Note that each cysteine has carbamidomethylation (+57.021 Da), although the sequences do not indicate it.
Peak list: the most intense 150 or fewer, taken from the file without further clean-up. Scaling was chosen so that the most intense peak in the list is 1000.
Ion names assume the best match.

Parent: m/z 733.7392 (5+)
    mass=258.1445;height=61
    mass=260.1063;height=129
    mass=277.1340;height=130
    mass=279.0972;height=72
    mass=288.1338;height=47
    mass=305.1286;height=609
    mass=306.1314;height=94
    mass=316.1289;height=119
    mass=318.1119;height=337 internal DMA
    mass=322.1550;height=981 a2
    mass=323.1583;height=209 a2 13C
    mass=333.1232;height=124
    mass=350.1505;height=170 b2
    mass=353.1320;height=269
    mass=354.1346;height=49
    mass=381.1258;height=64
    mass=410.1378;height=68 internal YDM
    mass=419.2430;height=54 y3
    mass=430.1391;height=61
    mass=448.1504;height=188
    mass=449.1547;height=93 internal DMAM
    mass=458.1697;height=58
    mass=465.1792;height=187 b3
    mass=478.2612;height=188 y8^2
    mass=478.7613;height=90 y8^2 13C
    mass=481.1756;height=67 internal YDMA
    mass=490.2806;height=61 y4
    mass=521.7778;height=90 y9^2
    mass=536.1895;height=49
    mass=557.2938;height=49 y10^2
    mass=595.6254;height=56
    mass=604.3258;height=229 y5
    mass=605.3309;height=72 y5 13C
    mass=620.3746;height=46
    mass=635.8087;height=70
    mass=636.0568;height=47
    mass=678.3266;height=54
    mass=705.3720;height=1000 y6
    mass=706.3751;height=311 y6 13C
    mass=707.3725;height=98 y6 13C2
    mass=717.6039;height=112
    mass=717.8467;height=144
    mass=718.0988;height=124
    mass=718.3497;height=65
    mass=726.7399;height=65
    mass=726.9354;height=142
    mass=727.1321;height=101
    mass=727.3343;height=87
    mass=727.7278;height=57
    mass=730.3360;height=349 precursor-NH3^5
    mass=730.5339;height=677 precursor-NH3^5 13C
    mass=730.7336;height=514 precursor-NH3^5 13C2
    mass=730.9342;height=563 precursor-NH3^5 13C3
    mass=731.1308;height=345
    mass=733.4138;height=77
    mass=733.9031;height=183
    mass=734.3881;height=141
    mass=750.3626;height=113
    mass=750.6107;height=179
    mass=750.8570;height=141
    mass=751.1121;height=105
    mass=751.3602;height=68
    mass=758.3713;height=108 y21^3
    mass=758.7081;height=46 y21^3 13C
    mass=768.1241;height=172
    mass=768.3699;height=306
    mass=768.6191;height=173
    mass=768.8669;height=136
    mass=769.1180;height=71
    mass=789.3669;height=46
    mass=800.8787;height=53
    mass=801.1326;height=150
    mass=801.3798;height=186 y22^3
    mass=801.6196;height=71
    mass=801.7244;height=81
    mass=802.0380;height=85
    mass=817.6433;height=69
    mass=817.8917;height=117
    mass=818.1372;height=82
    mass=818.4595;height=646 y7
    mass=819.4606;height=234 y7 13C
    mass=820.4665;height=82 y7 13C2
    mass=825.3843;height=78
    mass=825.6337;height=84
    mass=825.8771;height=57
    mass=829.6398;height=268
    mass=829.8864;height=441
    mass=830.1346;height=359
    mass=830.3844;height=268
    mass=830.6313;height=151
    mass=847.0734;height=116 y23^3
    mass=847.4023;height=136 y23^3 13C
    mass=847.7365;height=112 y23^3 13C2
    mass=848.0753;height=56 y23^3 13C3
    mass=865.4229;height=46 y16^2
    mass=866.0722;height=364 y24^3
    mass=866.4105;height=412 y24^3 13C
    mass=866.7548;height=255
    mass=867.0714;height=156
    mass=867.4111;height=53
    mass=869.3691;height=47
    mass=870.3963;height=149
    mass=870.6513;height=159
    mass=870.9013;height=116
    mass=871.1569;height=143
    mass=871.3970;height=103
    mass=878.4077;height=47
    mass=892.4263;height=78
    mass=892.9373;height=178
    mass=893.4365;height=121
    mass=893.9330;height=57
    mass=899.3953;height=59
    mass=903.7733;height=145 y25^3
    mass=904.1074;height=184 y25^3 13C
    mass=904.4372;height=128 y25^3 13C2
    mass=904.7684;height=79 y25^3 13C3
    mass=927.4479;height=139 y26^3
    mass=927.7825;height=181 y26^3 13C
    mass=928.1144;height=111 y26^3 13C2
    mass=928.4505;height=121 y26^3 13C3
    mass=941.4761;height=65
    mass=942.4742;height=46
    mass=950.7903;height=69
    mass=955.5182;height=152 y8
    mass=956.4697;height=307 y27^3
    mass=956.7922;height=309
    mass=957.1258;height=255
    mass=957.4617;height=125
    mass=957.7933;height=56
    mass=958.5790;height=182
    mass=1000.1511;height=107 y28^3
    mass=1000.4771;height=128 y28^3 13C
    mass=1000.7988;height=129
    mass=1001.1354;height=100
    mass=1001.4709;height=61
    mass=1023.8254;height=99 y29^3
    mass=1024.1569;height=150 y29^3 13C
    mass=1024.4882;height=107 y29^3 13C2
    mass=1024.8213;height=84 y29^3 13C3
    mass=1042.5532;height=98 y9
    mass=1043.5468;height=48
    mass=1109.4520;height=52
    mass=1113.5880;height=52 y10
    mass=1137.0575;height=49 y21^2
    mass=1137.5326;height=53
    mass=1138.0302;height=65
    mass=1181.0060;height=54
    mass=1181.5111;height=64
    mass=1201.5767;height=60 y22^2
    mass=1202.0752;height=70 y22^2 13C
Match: WYDMAMSALGHECGGLRPESTMAASHLTNALMR
Assignment confidence: near certain
Modified residues: only the fixed ones
Theoretical neutral mass: 3663.6513 Da
Source protein: Pentacotripeptide-repeat region of PRORP domain-containing protein (LtaPh_2904451, A0A640KL19)
Residues: 169-201
Neutral mass: 3663.660 Da
Stretches of unproven order: W1-Y2, C13-R17, P18-A23, L31-R33

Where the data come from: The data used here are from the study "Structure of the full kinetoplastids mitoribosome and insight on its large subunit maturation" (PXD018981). Species in the dataset: Leishmania tarentolae and Trypanosoma cruzi cruzi. The digest was prepared with trypsin. The measurements used Q Exactive as the mass spectrometer and HCD for fragmentation.